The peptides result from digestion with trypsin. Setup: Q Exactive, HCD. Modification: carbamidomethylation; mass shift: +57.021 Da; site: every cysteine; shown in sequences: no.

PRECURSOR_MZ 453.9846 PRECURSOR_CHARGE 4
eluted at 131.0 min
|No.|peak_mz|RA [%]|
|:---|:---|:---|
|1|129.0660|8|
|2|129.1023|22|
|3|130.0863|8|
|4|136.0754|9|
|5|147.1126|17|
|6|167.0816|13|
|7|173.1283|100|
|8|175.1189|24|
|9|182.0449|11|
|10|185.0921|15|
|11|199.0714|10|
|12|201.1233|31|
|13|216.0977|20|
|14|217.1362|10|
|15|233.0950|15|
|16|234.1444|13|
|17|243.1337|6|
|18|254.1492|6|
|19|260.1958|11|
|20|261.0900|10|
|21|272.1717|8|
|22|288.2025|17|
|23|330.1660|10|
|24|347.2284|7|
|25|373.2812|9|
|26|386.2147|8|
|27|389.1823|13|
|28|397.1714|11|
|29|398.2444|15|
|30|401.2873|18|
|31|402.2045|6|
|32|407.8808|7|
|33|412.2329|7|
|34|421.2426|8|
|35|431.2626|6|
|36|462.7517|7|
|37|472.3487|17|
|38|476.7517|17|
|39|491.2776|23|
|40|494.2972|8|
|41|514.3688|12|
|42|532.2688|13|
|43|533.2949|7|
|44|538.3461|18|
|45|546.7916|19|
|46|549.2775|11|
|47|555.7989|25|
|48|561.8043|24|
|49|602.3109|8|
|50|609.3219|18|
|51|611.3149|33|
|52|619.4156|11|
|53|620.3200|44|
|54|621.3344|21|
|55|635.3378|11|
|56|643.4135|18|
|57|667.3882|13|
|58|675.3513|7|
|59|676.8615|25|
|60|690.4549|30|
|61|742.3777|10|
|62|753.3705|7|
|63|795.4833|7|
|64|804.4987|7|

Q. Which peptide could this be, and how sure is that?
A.
  TVEMIEEADKEHLIR - near certain, 99%

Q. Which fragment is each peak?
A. 173.1283 a2; 620.3200 y10²⁺; 611.3149 y10-H2O²⁺; 201.1233 b2; 676.8615 y11²⁺; 555.7989 y9²⁺; 175.1189 y1; 491.2776 y8²⁺; 546.7916 y9-H2O²⁺; 401.2873 y3; 538.3461 y4; 288.2025 y2; 398.2444 y6²⁺; 233.0950 int(EM-CO); 667.3882 y5; 330.1660 b3; 742.3777 y12²⁺; 261.0900 int(EM); 795.4833 y6; 243.1337 int(IE)

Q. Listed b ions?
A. b2 and b3.